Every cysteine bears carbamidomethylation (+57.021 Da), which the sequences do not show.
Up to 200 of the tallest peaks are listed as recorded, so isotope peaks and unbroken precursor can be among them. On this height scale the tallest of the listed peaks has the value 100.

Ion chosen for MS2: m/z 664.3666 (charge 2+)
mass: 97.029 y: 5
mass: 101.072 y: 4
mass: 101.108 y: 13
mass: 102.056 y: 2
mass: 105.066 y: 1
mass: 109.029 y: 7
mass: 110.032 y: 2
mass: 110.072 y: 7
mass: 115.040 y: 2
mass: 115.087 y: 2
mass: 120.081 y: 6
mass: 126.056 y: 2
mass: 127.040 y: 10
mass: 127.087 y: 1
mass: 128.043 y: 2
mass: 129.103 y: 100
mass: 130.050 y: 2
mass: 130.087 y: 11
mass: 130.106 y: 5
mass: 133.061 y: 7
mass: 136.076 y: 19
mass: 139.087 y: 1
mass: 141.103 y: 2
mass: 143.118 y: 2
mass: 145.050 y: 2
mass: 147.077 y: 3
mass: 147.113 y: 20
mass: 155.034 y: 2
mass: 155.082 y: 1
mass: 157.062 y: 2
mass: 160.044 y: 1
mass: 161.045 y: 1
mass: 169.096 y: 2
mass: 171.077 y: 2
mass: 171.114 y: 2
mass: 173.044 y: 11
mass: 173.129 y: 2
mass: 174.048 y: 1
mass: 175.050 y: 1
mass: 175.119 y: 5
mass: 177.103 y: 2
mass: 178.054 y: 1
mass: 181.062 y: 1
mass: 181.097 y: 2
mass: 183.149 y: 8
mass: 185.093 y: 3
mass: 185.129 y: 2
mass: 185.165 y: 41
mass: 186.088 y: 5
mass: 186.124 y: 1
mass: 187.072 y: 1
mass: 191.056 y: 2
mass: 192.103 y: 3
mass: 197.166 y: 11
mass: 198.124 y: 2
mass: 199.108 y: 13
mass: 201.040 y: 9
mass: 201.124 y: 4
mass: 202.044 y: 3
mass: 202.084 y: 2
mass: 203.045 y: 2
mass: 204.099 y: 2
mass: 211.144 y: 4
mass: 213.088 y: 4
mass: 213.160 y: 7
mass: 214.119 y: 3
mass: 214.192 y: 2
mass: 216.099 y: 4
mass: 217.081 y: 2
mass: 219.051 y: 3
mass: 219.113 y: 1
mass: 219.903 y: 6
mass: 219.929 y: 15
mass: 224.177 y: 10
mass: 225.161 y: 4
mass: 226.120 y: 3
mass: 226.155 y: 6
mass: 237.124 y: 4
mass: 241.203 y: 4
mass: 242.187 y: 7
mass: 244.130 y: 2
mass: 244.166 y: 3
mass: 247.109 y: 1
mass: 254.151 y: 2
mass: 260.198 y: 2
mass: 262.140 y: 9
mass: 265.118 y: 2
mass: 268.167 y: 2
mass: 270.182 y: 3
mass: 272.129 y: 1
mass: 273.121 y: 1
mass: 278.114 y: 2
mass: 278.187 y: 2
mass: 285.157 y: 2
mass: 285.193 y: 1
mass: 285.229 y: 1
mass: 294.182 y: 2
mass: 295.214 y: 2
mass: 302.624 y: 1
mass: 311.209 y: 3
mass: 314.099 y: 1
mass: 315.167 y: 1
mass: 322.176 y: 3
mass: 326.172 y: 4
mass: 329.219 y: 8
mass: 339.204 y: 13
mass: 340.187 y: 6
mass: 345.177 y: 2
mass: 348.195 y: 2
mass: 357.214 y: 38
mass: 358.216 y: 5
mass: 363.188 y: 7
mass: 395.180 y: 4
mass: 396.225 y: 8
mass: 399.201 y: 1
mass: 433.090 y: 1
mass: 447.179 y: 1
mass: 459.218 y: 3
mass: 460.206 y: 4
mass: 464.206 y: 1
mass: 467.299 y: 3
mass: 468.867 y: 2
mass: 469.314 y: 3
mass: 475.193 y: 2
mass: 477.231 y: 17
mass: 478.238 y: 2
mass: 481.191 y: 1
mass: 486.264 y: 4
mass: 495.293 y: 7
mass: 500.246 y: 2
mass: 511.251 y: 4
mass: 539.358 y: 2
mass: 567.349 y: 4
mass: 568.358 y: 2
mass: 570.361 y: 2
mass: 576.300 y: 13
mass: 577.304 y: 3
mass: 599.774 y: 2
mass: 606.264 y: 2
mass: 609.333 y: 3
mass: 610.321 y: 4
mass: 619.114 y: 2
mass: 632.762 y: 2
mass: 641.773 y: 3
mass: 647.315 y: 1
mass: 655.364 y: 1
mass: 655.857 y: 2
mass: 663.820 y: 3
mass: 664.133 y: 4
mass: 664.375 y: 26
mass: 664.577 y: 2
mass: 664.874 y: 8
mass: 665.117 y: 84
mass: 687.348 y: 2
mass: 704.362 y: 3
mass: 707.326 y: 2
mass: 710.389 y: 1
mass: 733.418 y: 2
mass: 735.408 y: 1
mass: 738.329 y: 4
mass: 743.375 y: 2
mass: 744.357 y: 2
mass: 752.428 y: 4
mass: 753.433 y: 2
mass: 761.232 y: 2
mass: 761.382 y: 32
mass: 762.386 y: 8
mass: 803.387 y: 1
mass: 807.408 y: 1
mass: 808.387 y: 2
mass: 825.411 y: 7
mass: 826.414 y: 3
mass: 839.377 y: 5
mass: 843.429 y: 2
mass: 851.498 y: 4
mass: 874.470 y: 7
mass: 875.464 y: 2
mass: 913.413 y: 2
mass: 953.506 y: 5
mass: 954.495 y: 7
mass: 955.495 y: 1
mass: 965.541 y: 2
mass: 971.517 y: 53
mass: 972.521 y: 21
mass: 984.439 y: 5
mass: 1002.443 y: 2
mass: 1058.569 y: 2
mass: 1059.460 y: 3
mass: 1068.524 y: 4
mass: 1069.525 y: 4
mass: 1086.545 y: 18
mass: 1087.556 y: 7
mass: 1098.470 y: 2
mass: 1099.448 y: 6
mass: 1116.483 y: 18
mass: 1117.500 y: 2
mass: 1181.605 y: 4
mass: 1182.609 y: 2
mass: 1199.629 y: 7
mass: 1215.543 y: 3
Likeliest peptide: KLDPIGQVNTDK [99%]
PTMs: none
Calculated monoisotopic mass: 1326.7143 Da
Backbone bonds with an ion: 11 of 11
From protein: HECT-type E3 ubiquitin transferase (PF3D7_0826100, Q8IB94)
Residues: 4102-4113
Protein's organism: Plasmodium falciparum
Neutral mass: 1326.719 Da
Order not shown by the fragments: none
Marked peaks:
129.103,y1-18
971.517,y9
357.214,b3
761.382,y7
972.521,y9 isotope
147.113,y1
1086.545,y10
477.231,y4
101.108,a1
339.204,b3-18
576.300,y5
130.087,y1-17
224.177,b2-18
262.140,y2
396.225,PIGQ internal
762.386,y7 isotope
183.149,PI-28 internal
329.219,a3
242.187,b2
954.495,y9-17
363.188,y3
1199.629,y11
1087.556,y10 isotope
495.293,PIGQV internal
874.470,y8
340.187,b3-17
186.088,GQ internal
130.106,y1-18 isotope
953.506,y9-18
358.216,b3 isotope
460.206,y4-17
225.161,b2-17
216.099,NT internal
211.144,PI internal
567.349,b5
752.428,b7
851.498,b8
486.264,y9^2+
101.072,immonium Q
213.088,DP internal
1068.524,y10-18
326.172,LDP internal
1069.525,y10-18 isotope
1181.605,b11
214.119,VN internal
459.218,y4-18
609.333,PIGQVN internal
185.093,DP-28 internal
704.362,y6
577.304,y5 isotope
285.157,GQV internal
244.130,y2-18
268.167,PIG internal
743.375,y7-18
345.177,y3-18
143.118,IG-28 internal
744.357,y7-17
478.238,y4 isotope
214.192,a2
1182.609,b11 isotope
539.358,a5
655.857,precursor-17^2+
171.114,IG internal
217.081,TD internal
753.433,b7 isotope
965.541,b9
735.408,b7-17
315.167,VNT internal
955.495,y9-17 isotope
655.364,precursor-18^2+
399.201,GQVN internal
186.124,VN-28 internal

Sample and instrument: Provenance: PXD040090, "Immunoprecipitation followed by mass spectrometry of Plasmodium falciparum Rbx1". Sample origin: Plasmodium falciparum 3D7. The sample: treatment: Myc-Trap immunoprecipitation; extract: anti-Myc immunoprecipitate eluate. The protease here was trypsin. The measurements used Q Exactive HF as the mass spectrometer and HCD for fragmentation.